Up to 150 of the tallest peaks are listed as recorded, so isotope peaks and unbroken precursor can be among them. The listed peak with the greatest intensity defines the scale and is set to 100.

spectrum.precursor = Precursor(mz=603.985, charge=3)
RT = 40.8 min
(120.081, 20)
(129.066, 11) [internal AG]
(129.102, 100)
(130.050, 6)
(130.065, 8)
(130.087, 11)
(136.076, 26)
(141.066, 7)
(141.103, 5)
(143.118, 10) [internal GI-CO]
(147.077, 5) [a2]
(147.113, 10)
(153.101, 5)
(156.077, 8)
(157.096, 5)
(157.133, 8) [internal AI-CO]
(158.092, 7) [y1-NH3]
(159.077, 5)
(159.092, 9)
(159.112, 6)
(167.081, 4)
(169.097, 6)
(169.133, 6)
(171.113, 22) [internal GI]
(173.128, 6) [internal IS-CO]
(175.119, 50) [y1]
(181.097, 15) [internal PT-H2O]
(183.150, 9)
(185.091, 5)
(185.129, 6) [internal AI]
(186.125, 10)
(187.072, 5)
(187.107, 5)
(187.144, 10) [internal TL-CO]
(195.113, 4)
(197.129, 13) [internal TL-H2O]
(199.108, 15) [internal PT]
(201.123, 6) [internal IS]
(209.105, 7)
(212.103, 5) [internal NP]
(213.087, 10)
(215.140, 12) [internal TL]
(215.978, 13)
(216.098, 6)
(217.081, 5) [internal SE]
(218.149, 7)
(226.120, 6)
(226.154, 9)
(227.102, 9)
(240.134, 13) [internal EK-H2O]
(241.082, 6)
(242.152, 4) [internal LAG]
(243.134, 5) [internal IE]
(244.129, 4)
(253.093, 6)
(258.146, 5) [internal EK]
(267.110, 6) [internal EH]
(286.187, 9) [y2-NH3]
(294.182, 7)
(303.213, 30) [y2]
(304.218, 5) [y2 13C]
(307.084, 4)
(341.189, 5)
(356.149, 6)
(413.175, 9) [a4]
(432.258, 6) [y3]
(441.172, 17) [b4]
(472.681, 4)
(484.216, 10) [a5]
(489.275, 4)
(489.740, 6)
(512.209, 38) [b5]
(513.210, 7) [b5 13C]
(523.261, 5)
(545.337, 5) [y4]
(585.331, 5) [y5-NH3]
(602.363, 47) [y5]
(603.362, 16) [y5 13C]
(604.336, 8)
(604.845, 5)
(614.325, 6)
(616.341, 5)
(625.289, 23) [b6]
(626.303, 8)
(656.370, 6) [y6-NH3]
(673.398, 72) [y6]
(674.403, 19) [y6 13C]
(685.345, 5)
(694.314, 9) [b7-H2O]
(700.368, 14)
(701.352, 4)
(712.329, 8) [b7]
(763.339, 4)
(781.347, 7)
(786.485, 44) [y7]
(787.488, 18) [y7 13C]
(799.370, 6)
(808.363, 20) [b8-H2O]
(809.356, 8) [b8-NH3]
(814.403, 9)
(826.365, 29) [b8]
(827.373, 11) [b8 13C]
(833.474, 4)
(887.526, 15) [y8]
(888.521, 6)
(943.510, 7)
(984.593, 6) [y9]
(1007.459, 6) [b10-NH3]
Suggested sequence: SSEHAISNPTLAGIEKR, probability 99%
Modifications: none
Formula: C76H128N24O27
Monoisotopic mass: 1808.9381 Da
Bond coverage: 13 of 16
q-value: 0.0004
Observed mass: 1808.933 Da
Order not fixed by the main ion series: S1-H4

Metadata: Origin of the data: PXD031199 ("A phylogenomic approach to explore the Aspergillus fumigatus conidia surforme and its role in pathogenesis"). Sample details: material: conidial surface peptides (trypsin shaving); medium: potato dextrose agar. Digest: trypsin. Note that the instrument was Q Exactive HF.